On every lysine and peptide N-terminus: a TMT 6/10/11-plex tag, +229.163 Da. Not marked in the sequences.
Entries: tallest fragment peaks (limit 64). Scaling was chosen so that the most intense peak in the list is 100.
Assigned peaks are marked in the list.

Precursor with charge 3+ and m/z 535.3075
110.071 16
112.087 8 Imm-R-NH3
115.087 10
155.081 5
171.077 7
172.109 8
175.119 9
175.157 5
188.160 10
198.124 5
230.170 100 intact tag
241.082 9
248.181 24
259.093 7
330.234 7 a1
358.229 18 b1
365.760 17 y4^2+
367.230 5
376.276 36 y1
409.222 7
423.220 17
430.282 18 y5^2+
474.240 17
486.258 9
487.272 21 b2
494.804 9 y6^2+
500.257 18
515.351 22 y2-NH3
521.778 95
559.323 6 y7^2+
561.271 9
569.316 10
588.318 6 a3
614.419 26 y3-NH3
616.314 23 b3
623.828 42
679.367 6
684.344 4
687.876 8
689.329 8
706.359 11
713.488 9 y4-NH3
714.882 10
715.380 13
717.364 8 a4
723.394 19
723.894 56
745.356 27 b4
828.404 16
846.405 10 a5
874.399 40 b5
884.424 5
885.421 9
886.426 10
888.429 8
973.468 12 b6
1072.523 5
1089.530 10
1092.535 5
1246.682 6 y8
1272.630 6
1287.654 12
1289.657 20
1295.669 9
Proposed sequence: QEEEEVVRK (confidence 0.99)
PTMs: only the fixed ones; Chemical formula: C63[13C]8H120N16[15N]2O23; Mass error: +1.5 ppm; Cleavages seen: 7 of 8; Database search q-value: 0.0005; Order not shown by the fragments: V7-R8

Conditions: Organism: Homo sapiens. Conditions of this sample: strain: HUDEP2; material: cells; mixed conditions: wild type and HBB knockout. Protease: trypsin. The peptide ions were fragmented by HCD; the mass spectrometer was LTQ Orbitrap.